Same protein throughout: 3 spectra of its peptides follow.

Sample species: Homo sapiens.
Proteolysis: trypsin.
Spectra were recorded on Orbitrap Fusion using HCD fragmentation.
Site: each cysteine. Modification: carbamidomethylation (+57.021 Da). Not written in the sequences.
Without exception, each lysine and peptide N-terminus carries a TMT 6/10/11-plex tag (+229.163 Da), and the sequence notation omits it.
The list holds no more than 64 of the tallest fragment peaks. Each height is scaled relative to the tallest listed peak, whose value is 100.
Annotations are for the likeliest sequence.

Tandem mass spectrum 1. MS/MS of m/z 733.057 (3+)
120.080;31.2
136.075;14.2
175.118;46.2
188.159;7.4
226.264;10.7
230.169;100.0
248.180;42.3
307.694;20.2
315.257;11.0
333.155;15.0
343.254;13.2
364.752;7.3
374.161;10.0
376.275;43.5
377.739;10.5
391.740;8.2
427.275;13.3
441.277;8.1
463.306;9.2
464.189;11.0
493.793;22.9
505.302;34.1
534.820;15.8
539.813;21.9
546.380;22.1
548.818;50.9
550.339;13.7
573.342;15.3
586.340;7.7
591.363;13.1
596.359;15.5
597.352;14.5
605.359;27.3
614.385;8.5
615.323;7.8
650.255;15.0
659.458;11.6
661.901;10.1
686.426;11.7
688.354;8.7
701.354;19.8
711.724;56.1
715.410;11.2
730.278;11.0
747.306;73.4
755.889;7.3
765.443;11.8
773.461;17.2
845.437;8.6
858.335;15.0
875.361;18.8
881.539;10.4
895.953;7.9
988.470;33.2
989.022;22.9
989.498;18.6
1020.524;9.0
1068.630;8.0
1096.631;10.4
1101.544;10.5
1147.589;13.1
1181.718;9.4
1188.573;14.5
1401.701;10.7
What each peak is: 175.118 (y1) | 464.189 (y3) | 650.255 (y5) | 747.306 (y6) | 374.161 (y6(2+)) | 875.361 (y7) | 1101.544 (y9) | 1188.573 (y10) | 343.254 (b1) | 614.385 (b3) | 307.694 (b3(2+)) | 391.740 (b5(2+)) | 881.539 (b6) | 441.277 (b6(2+)) | 505.302 (b7(2+)) | 1096.631 (b8) | 548.818 (b8(2+)) | 605.359 (b9(2+)) | 661.901 (b10(2+)) | 730.278 (y6-NH3) | 858.335 (y7-NH3) | 597.352 (b3-NH3) | 765.443 (b5-NH3) | 539.813 (b8-H2O(2+)) | 596.359 (b9-H2O(2+)) | 315.257 (a1) | 1068.630 (a8) | 230.169 (whole tag)
Assignment: LRDPAVQSLLQPGECER - 0.99

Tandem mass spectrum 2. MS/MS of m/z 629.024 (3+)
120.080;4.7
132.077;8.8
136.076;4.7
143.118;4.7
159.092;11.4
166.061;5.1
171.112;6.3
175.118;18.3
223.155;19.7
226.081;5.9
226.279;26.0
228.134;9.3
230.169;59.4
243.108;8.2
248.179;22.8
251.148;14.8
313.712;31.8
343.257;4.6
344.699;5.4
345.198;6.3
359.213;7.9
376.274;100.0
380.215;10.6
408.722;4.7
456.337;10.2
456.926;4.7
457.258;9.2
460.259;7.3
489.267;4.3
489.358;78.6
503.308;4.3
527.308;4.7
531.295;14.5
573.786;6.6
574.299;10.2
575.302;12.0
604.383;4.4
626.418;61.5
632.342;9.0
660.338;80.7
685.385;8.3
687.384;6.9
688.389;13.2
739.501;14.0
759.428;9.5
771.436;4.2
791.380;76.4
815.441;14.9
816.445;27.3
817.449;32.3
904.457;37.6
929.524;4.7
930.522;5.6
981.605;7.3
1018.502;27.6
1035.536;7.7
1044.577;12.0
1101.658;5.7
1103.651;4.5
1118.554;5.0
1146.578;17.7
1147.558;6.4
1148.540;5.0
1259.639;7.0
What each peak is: 376.274 (y1) | 489.358 (y2) | 626.418 (y3) | 313.712 (y3(2+)) | 739.501 (y4) | 981.605 (y6) | 359.213 (b1) | 460.259 (b2) | 531.295 (b3) | 660.338 (b4) | 791.380 (b5) | 904.457 (b6) | 1018.502 (b7) | 1259.639 (b9) | 632.342 (a4) | 223.155 (int LH-CO) | 228.134 (int LN) | 243.108 (int NQ) | 251.148 (int LH) | 230.169 (whole tag)
Assignment: ETAEMLNQLHIK - 0.99

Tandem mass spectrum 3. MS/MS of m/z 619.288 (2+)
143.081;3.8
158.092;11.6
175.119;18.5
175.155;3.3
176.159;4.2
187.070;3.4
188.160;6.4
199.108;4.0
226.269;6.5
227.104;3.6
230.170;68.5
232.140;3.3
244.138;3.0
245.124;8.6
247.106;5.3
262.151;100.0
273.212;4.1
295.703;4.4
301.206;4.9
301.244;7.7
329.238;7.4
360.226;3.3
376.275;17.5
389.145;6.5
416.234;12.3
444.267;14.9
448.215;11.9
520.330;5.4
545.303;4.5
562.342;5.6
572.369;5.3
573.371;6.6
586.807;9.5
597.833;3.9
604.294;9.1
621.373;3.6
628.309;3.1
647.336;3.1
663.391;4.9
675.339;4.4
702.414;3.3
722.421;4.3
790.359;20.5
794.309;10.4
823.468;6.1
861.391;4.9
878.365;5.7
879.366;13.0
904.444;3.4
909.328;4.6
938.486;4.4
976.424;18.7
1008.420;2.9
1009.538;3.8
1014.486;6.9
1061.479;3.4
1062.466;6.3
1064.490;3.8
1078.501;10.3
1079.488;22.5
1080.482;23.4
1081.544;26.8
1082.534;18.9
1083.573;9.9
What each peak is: 175.119 (y1) | 262.151 (y2) | 448.215 (y4) | 794.309 (y7) | 909.328 (y8) | 329.238 (b1) | 444.267 (b2) | 604.294 (b3) | 675.339 (b4) | 790.359 (b5) | 861.391 (b6) | 976.424 (b7) | 158.092 (y1-NH3) | 244.138 (y2-H2O) | 245.124 (y2-NH3) | 389.145 (y7-NH3(2+)) | 301.244 (a1) | 647.336 (a4) | 187.070 (int AD) | 230.170 (whole tag)
Assignment: VDCADADSR - 0.99

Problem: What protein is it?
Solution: Ankyrin repeat domain-containing protein 50 (ANKRD50, Q9ULJ7).

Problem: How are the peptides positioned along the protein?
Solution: LRDPAVQSLLQPGECER (147-163), ETAEMLNQLHIK (287-298), VDCADADSR (637-645).

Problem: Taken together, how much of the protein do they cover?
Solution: 3% of the sequence (38 out of 1429 residues).